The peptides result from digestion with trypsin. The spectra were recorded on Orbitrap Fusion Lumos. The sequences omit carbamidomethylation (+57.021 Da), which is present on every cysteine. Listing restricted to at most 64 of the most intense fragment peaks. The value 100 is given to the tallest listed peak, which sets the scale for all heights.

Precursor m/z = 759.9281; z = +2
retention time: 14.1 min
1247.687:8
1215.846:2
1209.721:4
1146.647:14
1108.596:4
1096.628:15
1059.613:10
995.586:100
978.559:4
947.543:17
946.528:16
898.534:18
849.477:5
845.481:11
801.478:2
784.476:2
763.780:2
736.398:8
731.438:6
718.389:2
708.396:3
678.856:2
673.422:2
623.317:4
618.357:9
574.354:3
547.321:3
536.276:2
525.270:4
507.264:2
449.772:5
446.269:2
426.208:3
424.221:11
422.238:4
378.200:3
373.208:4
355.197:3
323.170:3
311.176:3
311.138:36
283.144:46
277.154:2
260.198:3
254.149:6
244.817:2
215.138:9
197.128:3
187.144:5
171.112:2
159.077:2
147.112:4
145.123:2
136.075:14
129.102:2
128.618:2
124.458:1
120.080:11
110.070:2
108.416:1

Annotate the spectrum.
y9 = 946.528, y11 = 1146.647, y8 = 845.481, y10 = 1059.613, y6 = 618.357, y12 = 1247.687, y7 = 731.438, b3-H2O = 254.149, b4 = 373.208, y5 = 547.321, b4-H2O = 355.197, y4 = 446.269, b2 = 159.077

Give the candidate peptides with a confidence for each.
* GTLTSITNLATSLAR (0.99)

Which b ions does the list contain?
b2 and b4.